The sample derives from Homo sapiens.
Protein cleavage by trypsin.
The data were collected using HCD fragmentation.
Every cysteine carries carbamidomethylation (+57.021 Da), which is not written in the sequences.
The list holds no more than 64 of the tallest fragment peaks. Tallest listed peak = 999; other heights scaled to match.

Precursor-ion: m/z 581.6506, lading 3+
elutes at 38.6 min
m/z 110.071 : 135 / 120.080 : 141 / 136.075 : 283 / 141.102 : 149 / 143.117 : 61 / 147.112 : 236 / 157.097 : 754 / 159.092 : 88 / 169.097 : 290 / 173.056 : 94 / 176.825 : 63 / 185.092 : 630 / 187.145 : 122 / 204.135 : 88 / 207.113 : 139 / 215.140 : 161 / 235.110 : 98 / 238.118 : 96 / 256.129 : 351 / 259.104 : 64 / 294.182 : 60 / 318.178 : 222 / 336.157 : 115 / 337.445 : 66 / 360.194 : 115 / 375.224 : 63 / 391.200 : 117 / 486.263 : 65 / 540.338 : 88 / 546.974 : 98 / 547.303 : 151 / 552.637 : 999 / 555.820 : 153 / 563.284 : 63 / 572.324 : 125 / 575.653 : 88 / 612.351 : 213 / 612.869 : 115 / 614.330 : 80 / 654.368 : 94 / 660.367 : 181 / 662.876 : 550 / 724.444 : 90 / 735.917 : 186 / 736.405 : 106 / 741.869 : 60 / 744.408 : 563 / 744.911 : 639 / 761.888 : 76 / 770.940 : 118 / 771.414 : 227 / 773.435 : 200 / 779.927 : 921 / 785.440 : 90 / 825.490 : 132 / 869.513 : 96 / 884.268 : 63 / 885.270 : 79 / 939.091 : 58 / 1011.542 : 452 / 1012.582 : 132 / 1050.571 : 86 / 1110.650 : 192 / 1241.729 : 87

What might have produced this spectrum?
SPAYTLVWTRLHNGK, probability 0.99

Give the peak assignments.
Imm-H 110.071
Imm-Y 136.075
int. PA-28 141.102
y1 147.112
a2 157.097
Imm-W 159.092
int. PA 169.097
b2 185.092
int. TL-28 187.145
y2 204.135
int. AY-28 207.113
int. TL 215.140
int. AY 235.110
b3-18 238.118
b3 256.129
y3 318.178
int. AYT 336.157
y9-17^2 547.303
y14^3 552.637
y9^2 555.820
prec-18^3 575.653
y10^2 612.351
y11-17^2 654.368
y11^2 662.876
y12^2 744.408
y12^2 13C 744.911
b13-17^2 761.888
y13-17^2 771.414
y13^2 779.927
y8 1011.542